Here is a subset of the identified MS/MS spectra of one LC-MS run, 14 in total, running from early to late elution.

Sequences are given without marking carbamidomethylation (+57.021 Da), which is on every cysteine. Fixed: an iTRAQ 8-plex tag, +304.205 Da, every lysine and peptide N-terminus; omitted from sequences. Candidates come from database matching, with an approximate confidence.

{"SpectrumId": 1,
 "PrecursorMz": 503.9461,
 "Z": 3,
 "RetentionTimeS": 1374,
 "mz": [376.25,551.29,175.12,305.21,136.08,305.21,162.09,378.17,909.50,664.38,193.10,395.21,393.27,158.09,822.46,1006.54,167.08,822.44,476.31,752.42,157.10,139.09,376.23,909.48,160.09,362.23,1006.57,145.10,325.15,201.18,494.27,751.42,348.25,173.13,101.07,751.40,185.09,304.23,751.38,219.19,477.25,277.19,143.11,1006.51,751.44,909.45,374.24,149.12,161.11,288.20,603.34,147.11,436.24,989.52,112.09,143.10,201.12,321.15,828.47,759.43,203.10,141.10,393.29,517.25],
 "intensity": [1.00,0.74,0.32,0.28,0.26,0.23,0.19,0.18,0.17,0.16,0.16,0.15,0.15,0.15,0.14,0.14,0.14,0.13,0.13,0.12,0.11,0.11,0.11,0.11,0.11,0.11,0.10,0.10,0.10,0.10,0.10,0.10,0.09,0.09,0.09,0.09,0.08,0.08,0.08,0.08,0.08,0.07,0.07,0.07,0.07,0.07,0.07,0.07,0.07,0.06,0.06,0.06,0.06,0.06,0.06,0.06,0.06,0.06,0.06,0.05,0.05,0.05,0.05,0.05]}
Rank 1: AQPSASLGVGYR (secure, 99%)
Formula: C59[13C]7H108N19[15N]O20
Error: -5.9 ppm
Cleavages seen: 10 of 11
Order taken from the database: G10-Y11
Fragment ions: 175.12 (y1), 395.21 (y3), 494.27 (y4), 551.29 (y5), 664.38 (y6), 751.40 (y7), 822.44 (y8), 909.48 (y9), 1006.54 (y10), 376.25 (b1), 759.43 (b5), 158.09 (y1-NH3), 321.15 (y2-NH3), 378.17 (y3-NH3), 477.25 (y4-NH3), 989.52 (y10-NH3), 828.47 (b6-H2O), 348.25 (a1), 476.31 (a2), 157.10 (GV internal), 201.12 (SL internal), 101.07 (imm Q), 112.09 (imm R-NH3), 136.08 (imm Y), 305.21 (tag ion)

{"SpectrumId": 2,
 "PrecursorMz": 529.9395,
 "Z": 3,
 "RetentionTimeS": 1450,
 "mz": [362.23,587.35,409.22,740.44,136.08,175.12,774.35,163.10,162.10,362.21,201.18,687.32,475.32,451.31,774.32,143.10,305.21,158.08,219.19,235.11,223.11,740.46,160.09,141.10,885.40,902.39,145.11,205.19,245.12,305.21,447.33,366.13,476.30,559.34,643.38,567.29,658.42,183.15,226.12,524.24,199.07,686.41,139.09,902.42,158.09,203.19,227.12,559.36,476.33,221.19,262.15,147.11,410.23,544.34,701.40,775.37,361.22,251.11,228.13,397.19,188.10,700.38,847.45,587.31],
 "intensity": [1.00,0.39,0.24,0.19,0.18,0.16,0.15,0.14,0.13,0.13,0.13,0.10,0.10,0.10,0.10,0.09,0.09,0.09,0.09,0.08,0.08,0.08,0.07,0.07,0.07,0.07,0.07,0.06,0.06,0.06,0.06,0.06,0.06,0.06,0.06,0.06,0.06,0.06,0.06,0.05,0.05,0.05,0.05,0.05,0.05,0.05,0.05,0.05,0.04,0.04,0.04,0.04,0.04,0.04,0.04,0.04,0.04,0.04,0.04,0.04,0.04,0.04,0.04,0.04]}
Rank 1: GPQVQSYDFSR (secure, 99%)
Formula: C63[13C]7H106N19[15N]O22
Error: -1.8 ppm
Cleavages seen: 9 of 10
Order taken from the database: P2-Q3
Fragment ions: 175.12 (y1), 262.15 (y2), 409.22 (y3), 524.24 (y4), 687.32 (y5), 774.35 (y6), 902.39 (y7), 362.23 (b1), 587.35 (b3), 686.41 (b4), 158.09 (y1-NH3), 245.12 (y2-NH3), 559.36 (a3), 658.42 (a4), 228.13 (QV internal), 366.13 (SYD internal), 136.08 (imm Y), 305.21 (tag ion)

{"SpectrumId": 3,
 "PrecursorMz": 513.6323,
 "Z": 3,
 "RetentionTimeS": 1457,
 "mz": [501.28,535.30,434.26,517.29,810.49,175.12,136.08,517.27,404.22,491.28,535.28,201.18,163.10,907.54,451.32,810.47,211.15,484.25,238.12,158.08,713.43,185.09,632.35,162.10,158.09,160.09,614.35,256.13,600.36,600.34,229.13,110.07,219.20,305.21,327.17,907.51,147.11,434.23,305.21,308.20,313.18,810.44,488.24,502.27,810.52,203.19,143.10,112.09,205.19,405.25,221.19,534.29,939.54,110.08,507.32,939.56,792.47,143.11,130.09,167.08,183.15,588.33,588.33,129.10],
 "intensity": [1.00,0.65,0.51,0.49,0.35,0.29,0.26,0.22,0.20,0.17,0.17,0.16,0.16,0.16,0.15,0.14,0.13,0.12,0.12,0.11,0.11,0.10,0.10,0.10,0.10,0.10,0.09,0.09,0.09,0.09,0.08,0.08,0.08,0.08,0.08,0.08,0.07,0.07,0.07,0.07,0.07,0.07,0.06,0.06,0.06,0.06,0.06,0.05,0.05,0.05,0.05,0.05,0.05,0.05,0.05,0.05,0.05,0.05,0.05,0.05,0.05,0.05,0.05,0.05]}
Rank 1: ETPPPLVPSAAR (secure, 99%)
Formula: C62[13C]7H115N18[15N]O20
Error: -1.3 ppm
Cleavages seen: 9 of 11
Order taken from the database: S9-A11
Fragment ions: 175.12 (y1), 404.22 (y4), 501.28 (y5), 600.34 (y6), 713.43 (y7), 810.49 (y8), 907.54 (y9), 434.26 (b1), 535.30 (b2), 632.35 (b3), 939.54 (b6), 158.09 (y1-NH3), 229.13 (y2-NH3), 484.25 (y5-NH3), 792.47 (y8-H2O), 517.29 (b2-H2O), 614.35 (b3-H2O), 507.32 (a2), 167.08 (PS-H2O internal), 183.15 (PL-CO internal), 185.09 (PS internal), 211.15 (PL internal), 238.12 (PSA-H2O internal), 256.13 (PSA internal), 327.17 (PSAA internal), 112.09 (imm R-NH3)

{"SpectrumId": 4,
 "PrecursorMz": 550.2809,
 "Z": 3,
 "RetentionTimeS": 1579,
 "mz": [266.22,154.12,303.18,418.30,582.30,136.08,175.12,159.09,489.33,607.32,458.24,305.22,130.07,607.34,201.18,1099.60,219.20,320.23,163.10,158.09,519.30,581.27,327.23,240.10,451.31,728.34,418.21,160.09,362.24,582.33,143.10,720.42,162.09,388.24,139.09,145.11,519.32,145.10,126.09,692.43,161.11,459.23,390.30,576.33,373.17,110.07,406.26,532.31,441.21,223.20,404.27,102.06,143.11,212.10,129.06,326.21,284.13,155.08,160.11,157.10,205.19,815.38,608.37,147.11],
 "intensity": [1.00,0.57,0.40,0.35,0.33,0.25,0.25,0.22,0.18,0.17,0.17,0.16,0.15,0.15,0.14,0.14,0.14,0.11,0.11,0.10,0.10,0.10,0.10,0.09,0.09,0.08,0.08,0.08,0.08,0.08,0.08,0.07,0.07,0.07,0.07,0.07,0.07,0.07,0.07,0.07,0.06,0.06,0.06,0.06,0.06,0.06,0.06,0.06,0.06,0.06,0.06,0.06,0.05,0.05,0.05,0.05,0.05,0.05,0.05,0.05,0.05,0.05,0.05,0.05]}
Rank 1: TGSGLNSFYDQR (probable, 90%)
Formula: C64[13C]7H109N20[15N]O24
Error: +3.0 ppm
Cleavages seen: 9 of 11
Order taken from the database: G2-G4
Fragment ions: 175.12 (y1), 303.18 (y2), 418.21 (y3), 581.27 (y4), 728.34 (y5), 815.38 (y6), 406.26 (b1), 607.34 (b4), 720.42 (b5), 158.09 (y1-NH3), 532.31 (b3-H2O), 692.43 (a5), 136.08 (imm Y), 305.22 (tag ion)

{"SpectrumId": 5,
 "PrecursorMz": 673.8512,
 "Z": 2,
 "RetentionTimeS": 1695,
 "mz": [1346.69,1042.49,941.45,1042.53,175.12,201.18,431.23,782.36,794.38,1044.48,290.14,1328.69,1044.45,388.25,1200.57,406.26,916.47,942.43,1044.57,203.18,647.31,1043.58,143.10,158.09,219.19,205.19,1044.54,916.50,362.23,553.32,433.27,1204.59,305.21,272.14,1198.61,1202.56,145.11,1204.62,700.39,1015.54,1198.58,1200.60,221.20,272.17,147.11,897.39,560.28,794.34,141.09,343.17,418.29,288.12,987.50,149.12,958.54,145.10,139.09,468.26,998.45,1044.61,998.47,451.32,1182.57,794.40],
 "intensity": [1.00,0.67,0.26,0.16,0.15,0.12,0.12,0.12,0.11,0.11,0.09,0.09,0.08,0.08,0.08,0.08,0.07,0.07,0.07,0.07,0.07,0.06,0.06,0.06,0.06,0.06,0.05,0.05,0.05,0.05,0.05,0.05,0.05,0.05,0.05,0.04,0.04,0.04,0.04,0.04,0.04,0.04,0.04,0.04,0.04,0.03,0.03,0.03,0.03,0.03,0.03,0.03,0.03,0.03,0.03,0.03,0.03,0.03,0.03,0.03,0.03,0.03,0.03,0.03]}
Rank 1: TFFSEAAGGR (secure, 99%)
Formula: C53[13C]7H91N16[15N]O18
Error: -4.1 ppm
Cleavages seen: 7 of 9
Order taken from the database: A7-G9
Fragment ions: 175.12 (y1), 431.23 (y5), 560.28 (y6), 647.31 (y7), 794.38 (y8), 941.45 (y9), 406.26 (b1), 553.32 (b2), 700.39 (b3), 916.47 (b5), 987.50 (b6), 158.09 (y1-NH3), 272.14 (y3-NH3), 343.17 (y4-NH3), 1346.69 (parent), 288.12 (SEA internal), 305.21 (tag ion)

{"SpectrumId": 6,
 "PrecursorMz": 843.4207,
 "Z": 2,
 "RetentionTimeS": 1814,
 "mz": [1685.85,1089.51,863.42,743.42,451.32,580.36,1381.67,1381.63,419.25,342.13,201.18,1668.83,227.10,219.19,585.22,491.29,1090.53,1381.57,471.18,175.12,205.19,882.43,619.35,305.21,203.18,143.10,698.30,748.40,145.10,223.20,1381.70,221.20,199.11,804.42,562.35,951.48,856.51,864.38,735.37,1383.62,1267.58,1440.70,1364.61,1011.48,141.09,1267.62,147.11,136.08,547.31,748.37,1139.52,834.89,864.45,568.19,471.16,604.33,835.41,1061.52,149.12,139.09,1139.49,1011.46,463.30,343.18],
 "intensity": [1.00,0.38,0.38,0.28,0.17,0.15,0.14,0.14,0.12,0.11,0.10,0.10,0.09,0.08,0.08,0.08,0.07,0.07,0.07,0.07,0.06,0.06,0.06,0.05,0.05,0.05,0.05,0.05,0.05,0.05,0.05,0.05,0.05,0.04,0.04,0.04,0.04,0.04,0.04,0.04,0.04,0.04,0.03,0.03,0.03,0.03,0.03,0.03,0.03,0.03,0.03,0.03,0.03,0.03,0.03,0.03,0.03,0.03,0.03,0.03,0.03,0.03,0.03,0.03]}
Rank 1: NQQEFMLMNAR (probable, 90%)
Formula: C64[13C]7H116N21[15N]O21S2
Error: -3.8 ppm
Cleavages seen: 8 of 10
Order taken from the database: L7-N9
Fragment ions: 175.12 (y1), 604.33 (y5), 735.37 (y6), 882.43 (y7), 1011.48 (y8), 1139.52 (y9), 1267.58 (y10), 419.25 (b1), 547.31 (b2), 804.42 (b4), 951.48 (b5), 1440.70 (b9), 343.18 (y3-NH3), 834.89 (parent-NH3++), 1685.85 (parent), 305.21 (tag ion)

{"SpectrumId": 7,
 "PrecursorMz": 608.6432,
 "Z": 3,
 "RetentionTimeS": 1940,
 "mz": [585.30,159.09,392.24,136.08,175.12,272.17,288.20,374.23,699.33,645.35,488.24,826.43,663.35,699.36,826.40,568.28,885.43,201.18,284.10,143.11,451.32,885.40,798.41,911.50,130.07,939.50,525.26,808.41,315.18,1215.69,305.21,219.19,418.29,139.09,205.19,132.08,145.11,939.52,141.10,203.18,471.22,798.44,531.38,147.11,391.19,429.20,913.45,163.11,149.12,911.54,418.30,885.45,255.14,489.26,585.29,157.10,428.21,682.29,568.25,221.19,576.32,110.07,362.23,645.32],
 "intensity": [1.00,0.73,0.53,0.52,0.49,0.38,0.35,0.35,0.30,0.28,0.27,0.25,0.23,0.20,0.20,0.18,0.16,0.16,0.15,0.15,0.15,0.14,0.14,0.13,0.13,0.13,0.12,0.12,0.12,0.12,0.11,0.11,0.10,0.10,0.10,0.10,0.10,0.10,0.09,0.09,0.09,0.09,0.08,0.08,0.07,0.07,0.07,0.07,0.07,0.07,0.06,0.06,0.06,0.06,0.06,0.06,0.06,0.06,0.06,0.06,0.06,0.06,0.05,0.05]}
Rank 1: SPSSYLWNPPSER (secure, 99%)
Formula: C75[13C]7H122N21[15N]O25
Error: -4.3 ppm
Cleavages seen: 9 of 12
Order taken from the database: P2-S3, W7-N8, S11-E12
Fragment ions: 175.12 (y1), 391.19 (y3), 488.24 (y4), 585.30 (y5), 885.43 (y7), 392.24 (b1), 576.32 (b3), 663.35 (b4), 826.43 (b5), 939.52 (b6), 471.22 (y4-NH3), 568.28 (y5-NH3), 645.35 (b4-H2O), 808.41 (b5-H2O), 136.08 (imm Y), 159.09 (imm W)

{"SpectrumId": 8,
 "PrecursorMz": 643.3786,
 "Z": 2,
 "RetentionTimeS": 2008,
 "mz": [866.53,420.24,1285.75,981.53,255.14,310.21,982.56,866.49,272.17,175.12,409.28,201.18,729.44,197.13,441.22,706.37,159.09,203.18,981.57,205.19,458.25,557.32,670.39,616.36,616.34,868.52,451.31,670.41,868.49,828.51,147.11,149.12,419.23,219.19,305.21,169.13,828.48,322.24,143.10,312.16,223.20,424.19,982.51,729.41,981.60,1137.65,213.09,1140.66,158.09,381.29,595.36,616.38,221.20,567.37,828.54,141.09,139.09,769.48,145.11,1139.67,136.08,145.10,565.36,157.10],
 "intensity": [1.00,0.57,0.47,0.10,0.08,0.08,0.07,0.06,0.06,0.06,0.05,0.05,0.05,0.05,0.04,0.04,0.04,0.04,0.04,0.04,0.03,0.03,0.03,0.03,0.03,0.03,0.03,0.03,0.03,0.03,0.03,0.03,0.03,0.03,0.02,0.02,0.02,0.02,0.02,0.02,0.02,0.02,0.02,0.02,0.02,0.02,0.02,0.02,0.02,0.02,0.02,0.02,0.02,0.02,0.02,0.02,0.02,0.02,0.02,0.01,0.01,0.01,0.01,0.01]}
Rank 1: DPVIVWPR (secure, 99%)
Formula: C54[13C]7H96N15[15N]O14
Error: -5.5 ppm
Cleavages seen: 7 of 7
Order taken from the database: none
Fragment ions: 175.12 (y1), 272.17 (y2), 458.25 (y3), 557.32 (y4), 670.39 (y5), 769.48 (y6), 866.53 (y7), 420.24 (b1), 616.36 (b3), 729.44 (b4), 828.51 (b5), 158.09 (y1-NH3), 255.14 (y2-NH3), 441.22 (y3-NH3), 1285.75 (parent), 169.13 (PV-CO internal), 197.13 (PV internal), 310.21 (PVI internal), 409.28 (PVIV internal), 595.36 (PVIVW internal), 159.09 (imm W)

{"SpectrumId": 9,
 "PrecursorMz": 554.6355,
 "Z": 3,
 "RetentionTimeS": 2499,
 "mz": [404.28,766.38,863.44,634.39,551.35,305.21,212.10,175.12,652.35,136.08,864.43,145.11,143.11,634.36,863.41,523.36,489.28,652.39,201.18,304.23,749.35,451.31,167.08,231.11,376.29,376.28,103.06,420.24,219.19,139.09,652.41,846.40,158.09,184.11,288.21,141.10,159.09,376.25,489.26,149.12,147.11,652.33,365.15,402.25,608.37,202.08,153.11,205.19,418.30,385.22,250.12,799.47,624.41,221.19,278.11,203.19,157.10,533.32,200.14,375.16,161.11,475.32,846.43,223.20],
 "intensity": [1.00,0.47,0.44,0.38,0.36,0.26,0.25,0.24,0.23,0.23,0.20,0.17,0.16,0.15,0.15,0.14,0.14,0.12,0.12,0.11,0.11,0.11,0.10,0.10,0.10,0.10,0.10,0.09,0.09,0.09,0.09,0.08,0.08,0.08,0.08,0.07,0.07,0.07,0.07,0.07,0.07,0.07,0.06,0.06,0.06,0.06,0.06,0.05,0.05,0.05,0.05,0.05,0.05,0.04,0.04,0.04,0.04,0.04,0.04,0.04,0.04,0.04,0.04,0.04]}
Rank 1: AVFYAEFQNIR (probable, 90%)
Formula: C71[13C]7H116N19[15N]O20
Error: -2.0 ppm
Cleavages seen: 5 of 10
Order taken from the database: F3-Q8
Fragment ions: 175.12 (y1), 288.21 (y2), 402.25 (y3), 376.25 (b1), 475.32 (b2), 158.09 (y1-NH3), 385.22 (y3-NH3), 136.08 (imm Y)

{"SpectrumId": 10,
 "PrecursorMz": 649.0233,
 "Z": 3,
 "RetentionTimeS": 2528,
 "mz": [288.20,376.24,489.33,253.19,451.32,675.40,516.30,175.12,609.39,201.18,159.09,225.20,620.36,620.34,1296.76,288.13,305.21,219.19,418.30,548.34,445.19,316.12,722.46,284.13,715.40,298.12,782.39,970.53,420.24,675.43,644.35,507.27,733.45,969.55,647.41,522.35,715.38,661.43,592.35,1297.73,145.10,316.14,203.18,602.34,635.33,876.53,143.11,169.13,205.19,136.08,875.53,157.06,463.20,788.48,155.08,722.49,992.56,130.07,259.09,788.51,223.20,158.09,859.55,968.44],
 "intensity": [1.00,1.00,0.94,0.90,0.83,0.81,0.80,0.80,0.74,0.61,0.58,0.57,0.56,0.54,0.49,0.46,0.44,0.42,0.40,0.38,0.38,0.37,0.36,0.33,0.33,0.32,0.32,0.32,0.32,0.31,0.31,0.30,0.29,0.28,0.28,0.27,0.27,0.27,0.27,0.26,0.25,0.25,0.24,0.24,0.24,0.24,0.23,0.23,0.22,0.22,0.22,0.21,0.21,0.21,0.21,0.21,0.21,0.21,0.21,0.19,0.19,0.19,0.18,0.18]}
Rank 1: ALWLAENQAQPMLR (secure, 99%)
Formula: C80[13C]7H141N24[15N]O23S
Error: -4.0 ppm
Cleavages seen: 10 of 13
Order taken from the database: E6-Q8, P11-M12
Fragment ions: 175.12 (y1), 288.20 (y2), 516.30 (y4), 644.35 (y5), 715.40 (y6), 376.24 (b1), 489.33 (b2), 675.40 (b3), 788.51 (b4), 859.55 (b5), 158.09 (y1-NH3), 647.41 (a3), 159.09 (imm W), 305.21 (tag ion)

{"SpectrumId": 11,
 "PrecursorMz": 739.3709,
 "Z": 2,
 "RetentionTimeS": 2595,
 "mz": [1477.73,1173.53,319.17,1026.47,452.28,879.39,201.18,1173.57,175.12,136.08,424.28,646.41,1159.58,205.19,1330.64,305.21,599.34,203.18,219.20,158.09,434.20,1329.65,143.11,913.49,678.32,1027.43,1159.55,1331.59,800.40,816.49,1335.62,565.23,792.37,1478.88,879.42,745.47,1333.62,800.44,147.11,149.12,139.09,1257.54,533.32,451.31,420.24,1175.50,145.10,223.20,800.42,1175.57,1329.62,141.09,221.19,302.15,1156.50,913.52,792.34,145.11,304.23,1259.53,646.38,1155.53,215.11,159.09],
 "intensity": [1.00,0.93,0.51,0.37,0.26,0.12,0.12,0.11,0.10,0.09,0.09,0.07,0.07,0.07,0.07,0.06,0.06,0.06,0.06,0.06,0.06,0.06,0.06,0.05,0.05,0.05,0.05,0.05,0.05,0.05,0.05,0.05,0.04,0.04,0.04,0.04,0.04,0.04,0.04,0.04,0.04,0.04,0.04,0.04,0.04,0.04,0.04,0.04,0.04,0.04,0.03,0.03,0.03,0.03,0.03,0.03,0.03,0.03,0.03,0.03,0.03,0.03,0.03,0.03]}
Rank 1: FFSNLMDSGR (secure, 99%)
Formula: C58[13C]7H100N17[15N]O19S
Error: -4.4 ppm
Cleavages seen: 8 of 9
Order taken from the database: S8-G9
Fragment ions: 175.12 (y1), 319.17 (y3), 434.20 (y4), 565.23 (y5), 678.32 (y6), 792.37 (y7), 879.39 (y8), 1026.47 (y9), 452.28 (b1), 599.34 (b2), 800.42 (b4), 913.52 (b5), 1159.58 (b7), 158.09 (y1-NH3), 215.11 (y2-NH3), 302.15 (y3-NH3), 424.28 (a1), 1477.73 (parent), 305.21 (tag ion)

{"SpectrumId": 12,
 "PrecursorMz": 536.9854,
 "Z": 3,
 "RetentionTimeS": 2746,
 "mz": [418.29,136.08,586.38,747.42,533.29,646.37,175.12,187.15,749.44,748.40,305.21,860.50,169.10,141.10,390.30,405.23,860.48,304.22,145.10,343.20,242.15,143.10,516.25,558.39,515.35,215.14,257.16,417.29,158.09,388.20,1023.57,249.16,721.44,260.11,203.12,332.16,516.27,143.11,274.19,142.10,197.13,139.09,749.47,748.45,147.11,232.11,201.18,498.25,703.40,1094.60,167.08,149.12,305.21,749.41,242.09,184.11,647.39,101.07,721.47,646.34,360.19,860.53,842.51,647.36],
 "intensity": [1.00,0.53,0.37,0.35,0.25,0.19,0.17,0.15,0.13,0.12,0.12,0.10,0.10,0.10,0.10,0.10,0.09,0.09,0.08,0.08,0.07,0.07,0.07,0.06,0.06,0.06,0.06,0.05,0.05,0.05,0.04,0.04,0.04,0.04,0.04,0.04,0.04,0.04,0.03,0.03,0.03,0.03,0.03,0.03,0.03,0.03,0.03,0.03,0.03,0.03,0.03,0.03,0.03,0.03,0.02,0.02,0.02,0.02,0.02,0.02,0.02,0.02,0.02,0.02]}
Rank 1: LPAYLTIQMVR (secure, 99%)
Formula: C67[13C]7H125N18[15N]O18S
Error: -2.0 ppm
Cleavages seen: 10 of 10
Order taken from the database: none
Fragment ions: 175.12 (y1), 274.19 (y2), 405.23 (y3), 203.12 (y3++), 533.29 (y4), 646.37 (y5), 747.42 (y6), 860.50 (y7), 1023.57 (y8), 1094.60 (y9), 418.29 (b1), 515.35 (b2), 586.38 (b3), 749.44 (b4), 158.09 (y1-NH3), 257.16 (y2-NH3), 388.20 (y3-NH3), 516.25 (y4-NH3), 842.51 (y7-H2O), 390.30 (a1), 558.39 (a3), 169.10 (PA internal), 187.15 (LT-CO internal), 197.13 (LT-H2O internal), 215.14 (LT internal), 232.11 (QM-CO internal), 242.15 (IQ internal), 260.11 (QM internal), 332.16 (PAY internal), 343.20 (TIQ internal), 101.07 (imm Q), 136.08 (imm Y), 305.21 (tag ion)

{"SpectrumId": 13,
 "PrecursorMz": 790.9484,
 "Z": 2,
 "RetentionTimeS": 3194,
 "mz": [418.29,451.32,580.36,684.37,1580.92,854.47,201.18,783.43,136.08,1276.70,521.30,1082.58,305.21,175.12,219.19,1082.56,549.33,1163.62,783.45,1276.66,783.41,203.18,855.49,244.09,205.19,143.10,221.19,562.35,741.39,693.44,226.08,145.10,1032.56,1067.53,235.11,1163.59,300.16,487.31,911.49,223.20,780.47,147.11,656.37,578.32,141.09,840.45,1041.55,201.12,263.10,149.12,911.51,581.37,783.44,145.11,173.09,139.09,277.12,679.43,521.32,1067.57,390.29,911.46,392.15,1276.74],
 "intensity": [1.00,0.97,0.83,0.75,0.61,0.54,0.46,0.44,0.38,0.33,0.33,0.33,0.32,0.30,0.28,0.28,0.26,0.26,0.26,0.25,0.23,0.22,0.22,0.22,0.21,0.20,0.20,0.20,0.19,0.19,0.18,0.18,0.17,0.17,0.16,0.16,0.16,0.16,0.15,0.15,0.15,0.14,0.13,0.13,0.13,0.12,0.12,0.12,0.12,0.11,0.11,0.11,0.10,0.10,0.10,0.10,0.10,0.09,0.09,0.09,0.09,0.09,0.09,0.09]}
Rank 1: LMSALLSGLTDR (probable, 90%)
Formula: C61[13C]7H121N18[15N]O21S
Error: -5.6 ppm
Cleavages seen: 3 of 11
Order taken from the database: S3-D11
Fragment ions: 175.12 (y1), 1032.56 (y10), 1163.59 (y11), 418.29 (b1), 549.33 (b2), 305.21 (tag ion)

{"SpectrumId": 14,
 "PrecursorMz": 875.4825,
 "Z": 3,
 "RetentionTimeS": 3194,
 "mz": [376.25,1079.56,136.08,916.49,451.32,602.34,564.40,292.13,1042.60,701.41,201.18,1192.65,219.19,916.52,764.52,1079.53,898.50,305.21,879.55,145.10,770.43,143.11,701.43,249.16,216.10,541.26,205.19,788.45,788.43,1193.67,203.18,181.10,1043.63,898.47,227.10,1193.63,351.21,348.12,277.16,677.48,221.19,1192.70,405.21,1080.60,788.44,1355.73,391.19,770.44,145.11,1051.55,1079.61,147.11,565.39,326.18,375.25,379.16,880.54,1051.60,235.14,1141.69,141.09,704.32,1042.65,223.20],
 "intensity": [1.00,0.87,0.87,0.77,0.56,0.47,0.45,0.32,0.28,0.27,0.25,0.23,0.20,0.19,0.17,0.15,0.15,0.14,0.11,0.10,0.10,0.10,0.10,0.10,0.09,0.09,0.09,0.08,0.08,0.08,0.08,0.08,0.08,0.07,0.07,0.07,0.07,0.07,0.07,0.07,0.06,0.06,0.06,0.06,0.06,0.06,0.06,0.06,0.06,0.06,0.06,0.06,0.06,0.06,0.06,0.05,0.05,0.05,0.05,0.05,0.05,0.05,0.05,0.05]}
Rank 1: APEVSQYIYQVYDSILK (secure, 99%)
Formula: C108[13C]14H190N26[15N]2O35
Error: -3.9 ppm
Cleavages seen: 14 of 16
Order taken from the database: P2-E3, Q10-V11
Fragment ions: 451.32 (y1), 564.40 (y2), 677.48 (y3), 764.52 (y4), 879.55 (y5), 1042.60 (y6), 376.25 (b1), 602.34 (b3), 701.41 (b4), 788.44 (b5), 916.49 (b6), 1079.56 (b7), 1192.65 (b8), 1355.73 (b9), 770.44 (b5-H2O), 898.50 (b6-H2O), 216.10 (SQ internal), 227.10 (PE internal), 249.16 (YI-CO internal), 277.16 (YI internal), 292.13 (QY internal), 379.16 (SQY internal), 391.19 (YQV internal), 405.21 (QYI internal), 704.32 (PEVSQY internal), 136.08 (imm Y), 305.21 (tag ion)

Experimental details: The sample analysed here came from Felis catus. Recorded for this sample: time: 7 days post-infection. Proteins were proteolysed with trypsin. The mass spectrometer was TripleTOF 5600.